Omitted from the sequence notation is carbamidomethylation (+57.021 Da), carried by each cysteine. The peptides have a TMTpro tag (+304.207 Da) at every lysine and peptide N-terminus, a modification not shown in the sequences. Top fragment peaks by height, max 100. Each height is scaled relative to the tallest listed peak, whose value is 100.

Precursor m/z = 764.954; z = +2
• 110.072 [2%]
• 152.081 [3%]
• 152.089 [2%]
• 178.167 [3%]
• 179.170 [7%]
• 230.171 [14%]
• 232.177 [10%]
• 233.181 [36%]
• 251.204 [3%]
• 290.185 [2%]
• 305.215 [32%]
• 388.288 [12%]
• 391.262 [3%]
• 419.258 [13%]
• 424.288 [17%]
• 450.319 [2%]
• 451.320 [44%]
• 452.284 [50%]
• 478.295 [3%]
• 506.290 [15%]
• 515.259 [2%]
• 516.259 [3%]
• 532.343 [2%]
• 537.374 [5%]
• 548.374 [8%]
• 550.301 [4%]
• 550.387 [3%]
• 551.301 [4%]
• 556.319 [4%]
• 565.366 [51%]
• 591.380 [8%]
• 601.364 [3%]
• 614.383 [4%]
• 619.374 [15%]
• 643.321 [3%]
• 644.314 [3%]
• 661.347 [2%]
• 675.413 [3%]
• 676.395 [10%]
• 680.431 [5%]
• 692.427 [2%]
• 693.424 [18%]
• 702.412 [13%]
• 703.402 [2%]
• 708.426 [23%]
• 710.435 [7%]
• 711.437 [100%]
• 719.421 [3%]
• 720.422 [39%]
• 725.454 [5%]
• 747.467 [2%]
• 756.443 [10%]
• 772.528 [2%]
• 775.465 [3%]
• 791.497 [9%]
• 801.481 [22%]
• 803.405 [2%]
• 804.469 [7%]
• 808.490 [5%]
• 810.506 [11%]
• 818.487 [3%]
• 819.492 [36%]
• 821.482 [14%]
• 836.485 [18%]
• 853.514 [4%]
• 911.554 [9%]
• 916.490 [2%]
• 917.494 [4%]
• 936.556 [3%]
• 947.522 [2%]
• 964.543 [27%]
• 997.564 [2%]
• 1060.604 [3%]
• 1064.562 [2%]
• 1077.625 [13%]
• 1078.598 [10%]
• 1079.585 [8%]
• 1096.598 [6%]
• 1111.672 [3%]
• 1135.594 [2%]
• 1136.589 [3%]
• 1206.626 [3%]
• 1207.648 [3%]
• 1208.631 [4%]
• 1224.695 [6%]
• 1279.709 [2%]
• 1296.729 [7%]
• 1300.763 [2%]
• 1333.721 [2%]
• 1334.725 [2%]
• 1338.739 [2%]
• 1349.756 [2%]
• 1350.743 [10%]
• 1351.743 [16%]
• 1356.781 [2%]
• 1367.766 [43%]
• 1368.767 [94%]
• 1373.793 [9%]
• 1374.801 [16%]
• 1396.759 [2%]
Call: FLE[Methyl]QQNK
How sure: 0.85
Alternatives: none close
Mods: methylation on E3
Formula: C57[13C]14H115N13[15N]4O19
Monoisotopic mass: 1527.8906 Da
Matched intensity: 32%
Bonds covered: 6 of 6
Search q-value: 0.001
Precursor neutral mass: 1527.893 Da
Residues whose order the peaks leave open: none
Interpreted peaks: intact tag 305.22 | a1 424.29 | y1 451.32 | b1 452.28 | a2 537.37 | b2 565.37 | y3-H2O 675.41 | y3-NH3 676.40 | a3 680.43 | y3 693.42 | b3 708.43 | parent-NH3²⁺ 756.44 | a4 808.49 | y4 821.48 | b4 836.49 | b5-NH3 947.52 | b5 964.54 | y6-NH3 1060.60 | y6 1077.63

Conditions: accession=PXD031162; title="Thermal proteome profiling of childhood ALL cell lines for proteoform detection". Sample species: Homo sapiens. Conditions of this sample: material: cells; health: childhood B cell precursor acute lymphoblastic leukemia; extract: soluble protein after heat treatment; fraction: 57. The digesting enzyme was trypsin. MS instrument: Q Exactive HF | fragmentation: HCD.